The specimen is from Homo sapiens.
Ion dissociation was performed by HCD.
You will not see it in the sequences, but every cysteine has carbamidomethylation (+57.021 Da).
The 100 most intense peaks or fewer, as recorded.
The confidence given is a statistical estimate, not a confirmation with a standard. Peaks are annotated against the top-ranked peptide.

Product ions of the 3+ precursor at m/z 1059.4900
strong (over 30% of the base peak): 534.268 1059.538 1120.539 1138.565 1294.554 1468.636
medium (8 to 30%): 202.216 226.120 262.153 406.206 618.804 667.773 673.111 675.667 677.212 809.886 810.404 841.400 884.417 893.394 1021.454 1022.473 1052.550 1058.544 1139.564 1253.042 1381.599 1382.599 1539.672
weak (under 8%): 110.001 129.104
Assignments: 262.153: y2, 406.206: y4, 534.268: y5, 893.394: y8, 1021.454: y9, 1294.554: y12, 1381.599: y13, 1468.636: y14, 1539.672: y15, 841.400: b8, 1138.565: b11, 1120.539: b11-H2O, 809.886: b16-H2O++, 810.404: b16-NH3++, 226.120: internal-PQ, 1139.564: b11 isotope, 1382.599: y13 isotope
Rank 1: AFTTPDHAPLSPQSSVASSGSEQTEEQGSSR selected as M+1 (fairly confident)
Modified residues: none
Calculated monoisotopic mass: 3174.4338 Da
Share of listed intensity explained: 62%
From protein: Protein Smaug homolog 2 (SAMD4B, Q5PRF9)
Position in protein: 261-291